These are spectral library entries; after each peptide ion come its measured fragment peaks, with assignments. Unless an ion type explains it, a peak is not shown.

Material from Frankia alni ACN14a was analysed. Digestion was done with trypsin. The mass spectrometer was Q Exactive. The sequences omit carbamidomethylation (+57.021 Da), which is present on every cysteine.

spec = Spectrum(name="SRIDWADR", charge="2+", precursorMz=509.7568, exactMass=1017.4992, masses=[86.10, 112.09, 158.09, 175.12, 227.11, 472.25, 500.75, 501.25, 547.26, 662.29, 775.37, 844.40], heights=[743, 109, 216, 1000, 211, 262, 82, 143, 262, 96, 102, 219], assignment=["immonium L/I", "immonium R-NH3", "y1-NH3", "y1", "b2-NH3", "b4", "precursor-H2O^2", "precursor-NH3^2", "y4", "y5", "y6", "b7"])
Estimated probability: 99%

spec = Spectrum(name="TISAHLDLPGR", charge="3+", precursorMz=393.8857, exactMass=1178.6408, masses=[86.10, 110.07, 173.13, 175.12, 183.11, 187.14, 201.12, 215.14, 223.16, 251.15, 278.12, 296.14, 312.17, 329.19, 404.23, 409.22, 442.28, 483.26, 557.30, 670.39], heights=[371, 436, 55, 247, 90, 1000, 120, 70, 88, 121, 95, 238, 75, 164, 347, 46, 330, 139, 290, 295], assignment=["immonium L/I", "immonium H", "internal IS-CO", "y1", "internal IS-H2O", "a2", "internal IS", "b2", "internal HL-CO", "internal HL", "internal SAH-H2O", "internal SAH", "y3-NH3", "y3", "y7^2", "internal ISAH", "y4", "y9^2", "y5", "y6"])
Estimated probability: 99%